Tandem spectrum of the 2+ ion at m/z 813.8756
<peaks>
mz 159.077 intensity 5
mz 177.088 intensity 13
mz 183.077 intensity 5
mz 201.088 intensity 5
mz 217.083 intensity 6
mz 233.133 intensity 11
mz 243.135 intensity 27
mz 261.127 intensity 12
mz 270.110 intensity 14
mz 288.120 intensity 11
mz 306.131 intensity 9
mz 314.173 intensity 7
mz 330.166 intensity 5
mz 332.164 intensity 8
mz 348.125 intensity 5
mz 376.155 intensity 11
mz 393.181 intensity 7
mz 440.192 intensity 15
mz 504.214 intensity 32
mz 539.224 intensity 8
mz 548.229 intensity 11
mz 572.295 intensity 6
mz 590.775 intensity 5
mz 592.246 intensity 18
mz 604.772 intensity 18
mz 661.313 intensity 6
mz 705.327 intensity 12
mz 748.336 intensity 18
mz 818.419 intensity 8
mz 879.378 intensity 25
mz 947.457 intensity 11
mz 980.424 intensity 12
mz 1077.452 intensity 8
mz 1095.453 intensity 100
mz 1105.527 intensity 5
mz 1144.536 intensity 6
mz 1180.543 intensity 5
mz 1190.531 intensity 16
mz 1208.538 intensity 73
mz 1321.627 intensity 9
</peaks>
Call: M[+15.9949]LDQPFMTDIIEAS
Probability: 99%
Modifications: oxidation on M1 | Precursor error: +3.0 ppm | Bonds covered: 10 of 13 | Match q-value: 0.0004 | Protein match: Neuroendocrine convertase 2 (Pcsk2, P21661) | Species: Mus musculus | Precursor neutral mass: 1625.737 Da
Ion assignments: 1095.453 [b9], 1208.538 [b10], 504.214 [b4], 243.135 [internal-IE], 879.378 [b7], 592.246 [internal-PFMTD], 748.336 [b6], 1190.531 [b10-H2O], 177.088 [y2], 705.327 [internal-PFMTDI], 980.424 [b8], 261.127 [b2], 288.120 [y3-H2O], 233.133 [a2], 376.155 [b3], 306.131 [y3], 1321.627 [b11], 314.173 [internal-IEA], 1144.536 [b10-CH4SO], 217.083 [internal-TD], 201.088 [internal-EA], 1180.543 [a10], 159.077 [y2-H2O], 1105.527 [y10-H2O], 330.166 [internal-TDI], 348.125 [internal-MTD], 183.077 [internal-EA-H2O]

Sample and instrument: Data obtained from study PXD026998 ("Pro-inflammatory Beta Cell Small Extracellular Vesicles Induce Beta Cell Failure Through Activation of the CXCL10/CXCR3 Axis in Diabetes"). Sample organism: Mus musculus. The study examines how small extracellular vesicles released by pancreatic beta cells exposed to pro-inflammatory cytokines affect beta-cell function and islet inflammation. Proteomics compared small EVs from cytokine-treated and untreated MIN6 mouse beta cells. Sample conditions: strain: MIN6; material: small extracellular vesicles from beta cells. enzyme=trypsin. The fragmentation method was HCD, and the measurements were made on Orbitrap Fusion Lumos.